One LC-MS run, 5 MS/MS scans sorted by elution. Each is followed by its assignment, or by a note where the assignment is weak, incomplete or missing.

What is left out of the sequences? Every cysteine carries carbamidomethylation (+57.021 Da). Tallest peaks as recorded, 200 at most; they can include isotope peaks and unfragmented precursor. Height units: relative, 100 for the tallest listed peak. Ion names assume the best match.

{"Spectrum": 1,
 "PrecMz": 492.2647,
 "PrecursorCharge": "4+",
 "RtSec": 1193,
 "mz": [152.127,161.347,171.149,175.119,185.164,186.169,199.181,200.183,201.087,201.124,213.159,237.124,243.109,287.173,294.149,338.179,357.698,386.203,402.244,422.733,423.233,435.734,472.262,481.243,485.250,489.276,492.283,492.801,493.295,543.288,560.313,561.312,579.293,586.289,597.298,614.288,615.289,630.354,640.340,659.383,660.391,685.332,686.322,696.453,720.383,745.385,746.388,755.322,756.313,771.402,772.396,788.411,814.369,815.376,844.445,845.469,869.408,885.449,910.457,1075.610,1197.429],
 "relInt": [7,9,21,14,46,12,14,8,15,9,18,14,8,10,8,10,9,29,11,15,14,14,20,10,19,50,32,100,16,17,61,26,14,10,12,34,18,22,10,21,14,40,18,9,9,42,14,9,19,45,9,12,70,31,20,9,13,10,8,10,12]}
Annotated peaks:
287.173 → y6++
630.354 → y7 +G
745.385 → y8 +D
844.445 → y9 +V
422.733 → y9++
472.262 → y10++ +V
201.124 → b2 +TV
338.179 → b3 +H
597.298 → b6 +AST
910.457 → b19++
579.293 → b6-H2O
423.233 → y9++ isotope
746.388 → y8 isotope
Rank 1: TVHASTANQLVVDGPSKGGK (probable, 90%)
Modified residues: none; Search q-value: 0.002

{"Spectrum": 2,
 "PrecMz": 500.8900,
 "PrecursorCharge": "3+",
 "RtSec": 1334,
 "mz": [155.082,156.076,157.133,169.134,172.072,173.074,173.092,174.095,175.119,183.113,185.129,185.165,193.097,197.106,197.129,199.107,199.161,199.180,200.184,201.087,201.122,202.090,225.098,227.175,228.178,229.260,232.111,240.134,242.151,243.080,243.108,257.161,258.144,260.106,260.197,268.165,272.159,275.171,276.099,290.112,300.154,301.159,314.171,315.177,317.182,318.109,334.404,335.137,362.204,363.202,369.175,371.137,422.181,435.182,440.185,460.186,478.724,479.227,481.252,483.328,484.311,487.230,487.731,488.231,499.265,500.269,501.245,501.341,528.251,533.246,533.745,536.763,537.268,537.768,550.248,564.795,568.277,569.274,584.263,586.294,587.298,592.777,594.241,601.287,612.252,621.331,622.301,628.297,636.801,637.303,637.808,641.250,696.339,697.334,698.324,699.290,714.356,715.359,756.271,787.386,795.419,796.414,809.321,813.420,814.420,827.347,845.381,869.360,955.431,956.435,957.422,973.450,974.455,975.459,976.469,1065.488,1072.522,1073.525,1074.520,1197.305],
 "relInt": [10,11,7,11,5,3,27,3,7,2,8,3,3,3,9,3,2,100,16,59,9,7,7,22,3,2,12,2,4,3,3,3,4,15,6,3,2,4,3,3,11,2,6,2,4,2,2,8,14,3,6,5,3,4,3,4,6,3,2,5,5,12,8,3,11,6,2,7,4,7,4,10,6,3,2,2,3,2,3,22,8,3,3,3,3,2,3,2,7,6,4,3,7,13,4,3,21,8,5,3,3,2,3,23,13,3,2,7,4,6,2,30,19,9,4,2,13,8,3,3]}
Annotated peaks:
156.076 → y1 +H
243.108 → y2 +S
641.250 → y5 +CHT
756.271 → y6 +D
869.360 → y7 +L
435.182 → y7++
1065.488 → y9 +PV
172.072 → b2 +NG
335.137 → b3 +Y
533.246 → b5 +TP
225.098 → y2-H2O
318.109 → b3-NH3
Rank 1: NGYTPVLDCHTSH (probable, 90%)
Modified residues: only the fixed ones; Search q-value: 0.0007

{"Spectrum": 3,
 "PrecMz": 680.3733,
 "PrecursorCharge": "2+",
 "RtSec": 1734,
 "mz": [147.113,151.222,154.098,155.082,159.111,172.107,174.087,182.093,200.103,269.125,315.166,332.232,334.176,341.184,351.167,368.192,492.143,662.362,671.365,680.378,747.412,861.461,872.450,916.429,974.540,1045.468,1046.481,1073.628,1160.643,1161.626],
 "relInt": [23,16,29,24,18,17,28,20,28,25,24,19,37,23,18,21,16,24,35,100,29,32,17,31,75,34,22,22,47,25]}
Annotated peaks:
147.113 → y1 +K
332.232 → y3 +GK
747.412 → y6 +TWQ
861.461 → y7 +N
974.540 → y8 +L
1073.628 → y9 +V
1160.643 → y10 +S
200.103 → b2 +QA
182.093 → b2-H2O
269.125 → b3-H2O
368.192 → b4-H2O
172.107 → a2
671.365 → precursor-H2O++
680.378 → precursor++
Rank 1: QASVLNTWQGKK (confident, 99%)
Modified residues: none; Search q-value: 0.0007

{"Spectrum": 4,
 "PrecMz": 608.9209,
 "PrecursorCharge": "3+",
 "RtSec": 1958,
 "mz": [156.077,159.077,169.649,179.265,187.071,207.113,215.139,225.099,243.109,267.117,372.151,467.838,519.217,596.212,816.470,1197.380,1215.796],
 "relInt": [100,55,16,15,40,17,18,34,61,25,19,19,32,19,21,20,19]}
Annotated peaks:
156.077 → y1 +H
243.109 → y2 +S
372.151 → y3 +E
519.217 → y4 +F
187.071 → b2 +GE
225.099 → y2-H2O
159.077 → a2
Rank 1: GEEDYHNLNSFFESH (probable, 90%)
Modified residues: none; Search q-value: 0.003

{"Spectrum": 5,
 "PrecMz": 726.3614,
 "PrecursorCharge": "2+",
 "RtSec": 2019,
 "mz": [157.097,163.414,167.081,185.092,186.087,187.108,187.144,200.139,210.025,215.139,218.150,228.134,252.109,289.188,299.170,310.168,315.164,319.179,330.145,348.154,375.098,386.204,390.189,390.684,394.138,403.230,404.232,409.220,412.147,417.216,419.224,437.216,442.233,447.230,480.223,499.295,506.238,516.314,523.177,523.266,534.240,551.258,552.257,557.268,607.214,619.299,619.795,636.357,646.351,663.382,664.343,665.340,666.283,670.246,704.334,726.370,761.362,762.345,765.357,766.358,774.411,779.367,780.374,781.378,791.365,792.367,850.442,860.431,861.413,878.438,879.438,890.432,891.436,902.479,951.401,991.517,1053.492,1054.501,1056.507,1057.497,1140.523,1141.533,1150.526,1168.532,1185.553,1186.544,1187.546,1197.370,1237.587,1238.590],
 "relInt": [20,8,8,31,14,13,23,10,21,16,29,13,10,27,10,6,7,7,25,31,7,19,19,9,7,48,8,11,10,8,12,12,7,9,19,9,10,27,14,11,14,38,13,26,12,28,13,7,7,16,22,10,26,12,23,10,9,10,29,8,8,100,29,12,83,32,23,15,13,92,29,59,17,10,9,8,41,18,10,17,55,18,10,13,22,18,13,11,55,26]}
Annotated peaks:
557.268 → y5
704.334 → y6 +F
791.365 → y7 +S
890.432 → y8 +V
1053.492 → y9 +Y
1140.523 → y10 +S
1237.587 → y11 +P
619.299 → y11++
215.139 → b2 +IT
437.216 → y8-NH3++
187.144 → a2
330.145 → internal PSY-H2O
348.154 → internal PSY
619.795 → y11++ isotope
792.367 → y7 isotope
891.436 → y8 isotope
1054.501 → y9 isotope
1141.533 → y10 isotope
1238.590 → y11 isotope
Rank 1: ITPSYVSFVD(-18.01)GER (likely, 65%) or ITPSYVSFVDGE(-18.01)R (unlikely, 20%)
These differ only in where the modification sits.

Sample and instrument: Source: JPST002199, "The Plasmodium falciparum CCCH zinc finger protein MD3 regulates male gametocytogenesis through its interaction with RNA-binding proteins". Experimental condition: organism: Plasmodium falciparum. Digested with trypsin. Note that fragmentation was by HCD.